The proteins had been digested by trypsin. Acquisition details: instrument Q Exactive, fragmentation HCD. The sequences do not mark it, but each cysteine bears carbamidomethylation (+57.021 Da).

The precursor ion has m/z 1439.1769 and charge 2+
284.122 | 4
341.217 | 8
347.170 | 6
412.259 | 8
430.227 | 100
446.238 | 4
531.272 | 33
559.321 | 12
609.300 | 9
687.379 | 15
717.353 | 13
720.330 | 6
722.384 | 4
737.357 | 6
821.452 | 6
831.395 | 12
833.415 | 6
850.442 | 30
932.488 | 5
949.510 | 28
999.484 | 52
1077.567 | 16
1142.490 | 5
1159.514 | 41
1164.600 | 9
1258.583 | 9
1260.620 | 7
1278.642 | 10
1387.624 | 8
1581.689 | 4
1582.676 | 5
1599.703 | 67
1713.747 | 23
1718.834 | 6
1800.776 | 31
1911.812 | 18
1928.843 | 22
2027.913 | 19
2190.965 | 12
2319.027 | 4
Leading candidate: VLQAFQYVQSNPDEVCPANWTPGEK [99%]
Modified residues: only the fixed ones
Chemical formula: C128H189N33O41S
Intensity explained: 93%
Fragment ions: y(4) 430.23, y(5) 531.27, y(6) 717.35, y(7) 831.40, y(9) 999.48, y(10) 1159.51, y(11) 1258.58, y(12) 1387.62, y(14) 1599.70, y(15) 1713.75, y(16) 1800.78, y(17) 1928.84, y(18) 2027.91, y(19) 2190.97, y(20) 2319.03, b(3) 341.22, b(5) 559.32, b(6) 687.38, b(7) 850.44, b(8) 949.51, b(9) 1077.57, b(10) 1164.60, b(11) 1278.64, b(15) 1718.83, y(10)-NH3 1142.49, y(14)-H2O 1581.69, y(14)-NH3 1582.68, y(17)-NH3 1911.81, b(7)-NH3 833.42, b(8)-NH3 932.49, internal PGE 284.12, internal QAF 347.17